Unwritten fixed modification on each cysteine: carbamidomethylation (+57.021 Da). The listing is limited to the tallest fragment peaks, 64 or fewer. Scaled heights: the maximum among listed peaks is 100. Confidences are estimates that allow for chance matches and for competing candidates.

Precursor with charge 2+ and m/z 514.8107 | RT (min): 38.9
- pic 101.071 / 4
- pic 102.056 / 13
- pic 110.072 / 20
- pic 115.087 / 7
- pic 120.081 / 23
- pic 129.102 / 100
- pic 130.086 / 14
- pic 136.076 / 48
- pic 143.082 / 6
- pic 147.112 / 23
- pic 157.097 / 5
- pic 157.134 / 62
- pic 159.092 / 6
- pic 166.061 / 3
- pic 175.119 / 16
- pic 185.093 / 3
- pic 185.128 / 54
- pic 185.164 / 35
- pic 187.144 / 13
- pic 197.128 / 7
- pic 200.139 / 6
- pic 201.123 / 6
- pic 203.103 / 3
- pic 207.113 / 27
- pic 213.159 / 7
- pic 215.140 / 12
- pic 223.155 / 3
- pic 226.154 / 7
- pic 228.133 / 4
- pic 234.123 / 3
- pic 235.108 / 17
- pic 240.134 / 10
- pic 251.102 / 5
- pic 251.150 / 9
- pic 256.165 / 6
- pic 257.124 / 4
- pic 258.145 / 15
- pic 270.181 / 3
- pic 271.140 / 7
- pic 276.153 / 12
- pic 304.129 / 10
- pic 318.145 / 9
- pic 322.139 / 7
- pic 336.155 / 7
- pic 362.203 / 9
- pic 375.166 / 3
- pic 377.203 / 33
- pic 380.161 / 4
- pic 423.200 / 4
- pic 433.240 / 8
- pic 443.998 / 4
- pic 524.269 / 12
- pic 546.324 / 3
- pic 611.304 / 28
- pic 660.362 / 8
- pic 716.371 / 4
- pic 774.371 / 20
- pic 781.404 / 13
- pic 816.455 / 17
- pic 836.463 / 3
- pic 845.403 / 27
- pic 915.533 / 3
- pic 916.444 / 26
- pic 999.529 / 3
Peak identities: 129.102 (y1-H2O); 130.086 (y1-NH3); 147.112 (y1); 185.164 (a2); 213.159 (b2); 270.181 (b3); 362.203 (y4); 433.240 (y5); 546.324 (y6); 660.362 (y7); 816.455 (y9)
Possible peptides:
* IVGVNIAGTGK 90%
Theoretical neutral mass: 1027.6026 Da | Error: +4.1 ppm | Share of listed intensity explained: 25% | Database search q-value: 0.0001 | Measured neutral mass: 1027.607 Da | Residues the ladder does not order: I1-V2, G8-G10

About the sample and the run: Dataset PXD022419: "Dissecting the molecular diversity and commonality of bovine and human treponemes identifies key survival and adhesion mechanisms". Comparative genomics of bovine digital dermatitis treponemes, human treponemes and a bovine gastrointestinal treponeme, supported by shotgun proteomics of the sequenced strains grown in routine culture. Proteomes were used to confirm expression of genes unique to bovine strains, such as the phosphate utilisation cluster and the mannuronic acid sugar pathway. Experimental condition: material: cell pellet. The digest was prepared with trypsin. Instrument = Q Exactive.